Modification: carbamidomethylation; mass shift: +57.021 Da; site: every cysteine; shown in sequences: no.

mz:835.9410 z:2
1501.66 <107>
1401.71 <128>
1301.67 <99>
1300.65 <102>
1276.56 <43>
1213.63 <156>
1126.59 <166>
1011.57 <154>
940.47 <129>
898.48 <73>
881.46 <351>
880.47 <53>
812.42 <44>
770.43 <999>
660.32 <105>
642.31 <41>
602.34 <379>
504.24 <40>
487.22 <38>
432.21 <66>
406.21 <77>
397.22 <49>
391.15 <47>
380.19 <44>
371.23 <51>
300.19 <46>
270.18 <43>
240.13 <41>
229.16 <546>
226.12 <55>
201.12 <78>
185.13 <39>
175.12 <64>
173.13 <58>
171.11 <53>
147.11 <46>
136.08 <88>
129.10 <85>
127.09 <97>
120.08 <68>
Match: LGVTSSDIQPAPVAGMK
Confidence: almost certain, 99%
PTMs: none; Elemental formula: C72H123N19O24S; Monoisotopic mass: 1669.8709 Da; Mass error: -2.1 ppm; Share of listed intensity explained: 66%; Cleavages seen: 11 of 16; Source protein: Thiol:disulfide interchange protein (dsbC, A0A7H8UEL3); Position in protein: 33-49; Protein's organism: Enterobacter cloacae; Measured neutral mass: 1669.867 Da
Peaks accounted for: 129.10 is y1-H2O; 147.11 is y1; 171.11 is b2; 173.13 is int. VT-CO; 201.12 is int. VT; 226.12 is int. QP; 270.18 is b3; 371.23 is b4; 391.15 is int. TSSD; 406.21 is y4; 602.34 is y6; 642.31 is b7-H2O; 660.32 is b7; 770.43 is y8; 881.46 is y9-NH3; 898.48 is y9; 1011.57 is y10; 1126.59 is y11; 1213.63 is y12; 1300.65 is y13; 1401.71 is y14

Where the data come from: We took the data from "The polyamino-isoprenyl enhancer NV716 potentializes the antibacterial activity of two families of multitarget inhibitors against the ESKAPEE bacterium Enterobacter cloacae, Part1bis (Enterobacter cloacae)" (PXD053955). Sample: Enterobacter cloacae. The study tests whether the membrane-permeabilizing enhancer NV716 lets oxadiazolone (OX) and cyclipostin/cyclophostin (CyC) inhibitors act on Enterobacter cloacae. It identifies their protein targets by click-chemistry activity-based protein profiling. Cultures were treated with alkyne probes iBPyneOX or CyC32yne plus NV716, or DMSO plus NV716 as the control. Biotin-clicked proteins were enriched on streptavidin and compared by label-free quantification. The sample: strain: ATCC 23355; material: cell lysate; extract: streptavidin enrichment of click-labelled proteins. Peptides were produced with trypsin as the protease. MS used: Q Exactive Plus. Where isotope peaks gave a fragment's charge, it was converted to its singly charged m/z.